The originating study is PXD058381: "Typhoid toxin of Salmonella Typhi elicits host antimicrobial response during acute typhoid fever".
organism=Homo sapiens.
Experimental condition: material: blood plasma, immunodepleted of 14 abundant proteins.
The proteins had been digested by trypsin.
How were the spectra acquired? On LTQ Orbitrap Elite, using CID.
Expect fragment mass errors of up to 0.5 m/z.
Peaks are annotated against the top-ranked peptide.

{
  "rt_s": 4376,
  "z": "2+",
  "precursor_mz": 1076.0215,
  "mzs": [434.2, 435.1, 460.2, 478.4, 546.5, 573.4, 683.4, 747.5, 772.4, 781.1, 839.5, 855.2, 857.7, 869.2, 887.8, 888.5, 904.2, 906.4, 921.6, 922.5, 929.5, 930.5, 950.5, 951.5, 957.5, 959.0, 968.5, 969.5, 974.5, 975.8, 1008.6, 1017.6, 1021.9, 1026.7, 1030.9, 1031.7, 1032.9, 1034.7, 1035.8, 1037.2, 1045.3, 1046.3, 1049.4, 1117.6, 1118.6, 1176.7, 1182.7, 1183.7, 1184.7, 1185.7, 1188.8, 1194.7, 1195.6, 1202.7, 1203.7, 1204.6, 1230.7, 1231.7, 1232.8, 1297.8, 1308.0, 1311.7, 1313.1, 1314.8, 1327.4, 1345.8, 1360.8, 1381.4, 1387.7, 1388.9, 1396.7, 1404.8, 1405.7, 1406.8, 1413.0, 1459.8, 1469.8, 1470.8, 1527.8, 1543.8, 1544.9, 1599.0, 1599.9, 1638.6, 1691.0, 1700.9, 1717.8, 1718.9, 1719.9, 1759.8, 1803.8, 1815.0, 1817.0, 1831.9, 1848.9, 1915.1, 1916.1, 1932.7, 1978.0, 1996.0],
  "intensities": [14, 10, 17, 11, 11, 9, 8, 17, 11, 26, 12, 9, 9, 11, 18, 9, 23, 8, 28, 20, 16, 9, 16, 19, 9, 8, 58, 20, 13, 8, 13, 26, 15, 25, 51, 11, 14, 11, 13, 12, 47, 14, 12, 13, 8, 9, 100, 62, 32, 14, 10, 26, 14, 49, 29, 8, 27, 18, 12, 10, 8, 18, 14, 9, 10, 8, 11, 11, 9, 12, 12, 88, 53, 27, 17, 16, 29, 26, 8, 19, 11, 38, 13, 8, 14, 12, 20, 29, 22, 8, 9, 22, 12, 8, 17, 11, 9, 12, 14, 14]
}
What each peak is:
434.2  y4
460.2  b4-H2O
478.4  b4
573.4  b5-H2O
747.5  b6
781.1  y13 2+
921.6  y8
922.5  y8 isotope
957.5  b8
1017.6  y9-NH3
1034.7  y9
1117.6  b9
1118.6  b9 isotope
1176.7  y10-H2O
1194.7  y10
1195.6  y10 isotope
1230.7  b10
1231.7  b10 isotope
1387.7  y12-NH3
1404.8  y12
1405.7  y12 isotope
1469.8  b12-H2O
1543.8  y13-NH3
1544.9  y13-NH3 isotope
1700.9  b14-NH3
1717.8  b14
Sequence: [Formyl]-YGQTIRPIC[Carbamidomethyl]LPC[Carbamidomethyl]TEGTTR (prob. 75%)